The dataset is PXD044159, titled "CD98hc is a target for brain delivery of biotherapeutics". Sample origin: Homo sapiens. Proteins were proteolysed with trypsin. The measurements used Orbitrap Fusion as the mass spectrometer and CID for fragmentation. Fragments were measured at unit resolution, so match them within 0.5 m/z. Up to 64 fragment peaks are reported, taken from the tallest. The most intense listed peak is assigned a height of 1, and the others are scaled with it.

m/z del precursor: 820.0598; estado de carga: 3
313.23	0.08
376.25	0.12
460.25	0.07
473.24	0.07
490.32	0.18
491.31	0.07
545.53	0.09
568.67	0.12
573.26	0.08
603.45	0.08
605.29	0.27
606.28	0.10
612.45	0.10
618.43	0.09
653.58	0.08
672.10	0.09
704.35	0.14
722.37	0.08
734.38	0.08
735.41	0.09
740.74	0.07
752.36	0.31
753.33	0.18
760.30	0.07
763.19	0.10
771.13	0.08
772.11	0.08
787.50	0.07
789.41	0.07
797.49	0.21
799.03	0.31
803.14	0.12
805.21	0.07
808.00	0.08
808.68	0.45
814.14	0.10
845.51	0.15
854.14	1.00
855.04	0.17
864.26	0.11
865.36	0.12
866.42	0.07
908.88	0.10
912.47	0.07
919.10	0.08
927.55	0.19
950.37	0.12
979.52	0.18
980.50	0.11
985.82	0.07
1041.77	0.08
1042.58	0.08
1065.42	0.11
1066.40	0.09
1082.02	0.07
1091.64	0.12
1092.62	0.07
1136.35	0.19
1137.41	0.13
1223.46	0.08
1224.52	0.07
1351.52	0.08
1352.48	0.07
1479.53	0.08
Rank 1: (tmt)-DDLMDMDASQQNLFDNK(tmt)
Estimated probability: 99%
Alternatives: none in contention
Mods: a TMT 6/10/11-plex tag on the N-terminus and a TMT 6/10/11-plex tag on K17
Calculated mass: 2457.1558 Da
Mass error: +0.7 ppm
Share of listed intensity explained: 63%
Cleavages seen: 14 of 16
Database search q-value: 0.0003
From protein: Huntingtin-interacting protein 1 (HIP1, O00291)
Organism: Homo sapiens
Peaks accounted for: 376.25 [y1], 490.32 [y2], 605.29 [y3], 752.36 [y4], 865.36 [y5], 979.52 [y6], 618.43 [y8²⁺], 460.25 [b2], 573.26 [b3], 704.35 [b4], 950.37 [b6], 1065.42 [b7], 1136.35 [b8], 568.67 [b8²⁺], 1223.46 [b9], 612.45 [b9²⁺], 1351.52 [b10], 1479.53 [b11], 740.74 [b11²⁺], 797.49 [b12²⁺], 854.14 [b13²⁺], 927.55 [b14²⁺], 473.24 [y2-NH3], 734.38 [y4-H2O], 735.41 [y4-NH3], 603.45 [b9-H2O²⁺], 814.14 [parent-H2O³⁺], 491.31 [y2 13C], 606.28 [y3 13C], 753.33 [y4 13C], 866.42 [y5 13C], 980.50 [y6 13C], 1066.40 [b7 13C], 1137.41 [b8 13C], 1224.52 [b9 13C], 1352.48 [b10 13C]